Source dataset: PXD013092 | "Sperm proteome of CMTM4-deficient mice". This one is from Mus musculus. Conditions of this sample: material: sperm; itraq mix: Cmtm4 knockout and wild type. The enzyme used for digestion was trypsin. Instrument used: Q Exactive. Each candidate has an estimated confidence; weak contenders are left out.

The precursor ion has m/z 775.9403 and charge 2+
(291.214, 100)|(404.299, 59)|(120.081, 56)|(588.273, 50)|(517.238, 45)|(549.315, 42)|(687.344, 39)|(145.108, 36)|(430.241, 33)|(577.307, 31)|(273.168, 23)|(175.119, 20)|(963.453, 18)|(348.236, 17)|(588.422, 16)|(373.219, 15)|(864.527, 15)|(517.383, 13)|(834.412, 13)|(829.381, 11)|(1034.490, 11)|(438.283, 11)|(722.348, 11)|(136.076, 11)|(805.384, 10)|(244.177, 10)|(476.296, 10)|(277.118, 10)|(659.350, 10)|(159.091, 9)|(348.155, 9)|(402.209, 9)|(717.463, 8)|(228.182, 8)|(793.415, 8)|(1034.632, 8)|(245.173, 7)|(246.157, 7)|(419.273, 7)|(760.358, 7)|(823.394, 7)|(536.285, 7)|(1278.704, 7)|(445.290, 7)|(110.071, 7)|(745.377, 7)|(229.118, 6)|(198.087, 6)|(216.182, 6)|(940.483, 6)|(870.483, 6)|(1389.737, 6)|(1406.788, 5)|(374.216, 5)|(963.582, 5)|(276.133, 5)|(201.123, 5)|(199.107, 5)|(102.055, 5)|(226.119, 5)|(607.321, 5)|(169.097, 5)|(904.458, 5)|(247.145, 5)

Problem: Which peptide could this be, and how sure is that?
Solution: [iTRAQ4plex]-QEDAVFEAILK[iTRAQ4plex] (0.99)

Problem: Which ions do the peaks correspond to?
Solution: y1 291.21, y2 404.30, y3 517.38, y4 588.42, y5 717.46, y6 864.53, y8 1034.63, y10 1278.70, b1 273.17, b2 402.21, b3 517.24, b4 588.27, b5 687.34, b6 834.41, b7 963.45, b8 1034.49, a1 245.17, a2 374.22, a5 659.35, internal VF 247.15, internal FE 277.12, internal FEA 348.16, E immonium 102.06, F immonium 120.08, intact tag 145.11

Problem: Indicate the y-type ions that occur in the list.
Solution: y1, y2, y3, y4, y5, y6, y8 and y10.

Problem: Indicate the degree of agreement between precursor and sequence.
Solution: Referenced to the computed m/z of 775.9370, the error is +4.2 ppm.

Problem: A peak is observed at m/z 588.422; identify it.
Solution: The identity of the m/z 588.422 peak is y4: the last 4 residues (AILK), charge 1+.